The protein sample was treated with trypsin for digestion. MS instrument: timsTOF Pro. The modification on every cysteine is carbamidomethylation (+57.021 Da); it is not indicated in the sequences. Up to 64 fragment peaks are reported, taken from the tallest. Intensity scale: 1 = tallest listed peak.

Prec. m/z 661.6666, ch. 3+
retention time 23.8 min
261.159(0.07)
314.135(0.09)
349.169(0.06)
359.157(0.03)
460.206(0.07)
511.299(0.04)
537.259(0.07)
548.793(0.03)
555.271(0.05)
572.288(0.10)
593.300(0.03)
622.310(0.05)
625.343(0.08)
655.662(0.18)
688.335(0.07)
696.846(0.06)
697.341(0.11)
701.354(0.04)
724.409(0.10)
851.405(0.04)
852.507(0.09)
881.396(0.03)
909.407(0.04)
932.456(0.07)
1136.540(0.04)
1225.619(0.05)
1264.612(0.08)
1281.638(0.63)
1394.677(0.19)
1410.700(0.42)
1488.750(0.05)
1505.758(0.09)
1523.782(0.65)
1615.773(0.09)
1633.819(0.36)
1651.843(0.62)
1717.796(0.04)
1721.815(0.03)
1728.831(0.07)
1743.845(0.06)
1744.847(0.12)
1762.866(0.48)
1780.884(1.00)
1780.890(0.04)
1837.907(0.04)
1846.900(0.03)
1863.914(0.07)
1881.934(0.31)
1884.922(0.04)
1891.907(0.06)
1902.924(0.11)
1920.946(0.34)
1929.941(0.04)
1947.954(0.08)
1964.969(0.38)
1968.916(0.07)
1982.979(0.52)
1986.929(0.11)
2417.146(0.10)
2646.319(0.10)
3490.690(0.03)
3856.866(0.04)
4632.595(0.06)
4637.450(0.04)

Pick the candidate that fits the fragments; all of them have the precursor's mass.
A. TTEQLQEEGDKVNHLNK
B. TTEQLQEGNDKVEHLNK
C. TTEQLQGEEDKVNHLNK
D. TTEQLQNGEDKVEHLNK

C
The number of matched b and y ions is 12 for A, 10 for B, 14 for C and 9 for D.

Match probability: 99%
Interpreted peaks: {"261.159": "y2", "314.135": "b3-H2O", "359.157": "internal TEQ", "460.206": "b4", "511.299": "y4", "548.793": "y9²⁺", "625.343": "y5", "655.662": "parent-H2O³⁺", "696.846": "y12-H2O²⁺", "697.341": "y12-NH3²⁺", "701.354": "b6", "724.409": "y6", "852.507": "y7", "1225.619": "y10", "1410.700": "y12", "1523.782": "y13", "1633.819": "y14-H2O", "1651.843": "y14", "1762.866": "y15-H2O", "1780.884": "y15", "1863.914": "y16-H2O", "1881.934": "y16", "1982.979": "parent"}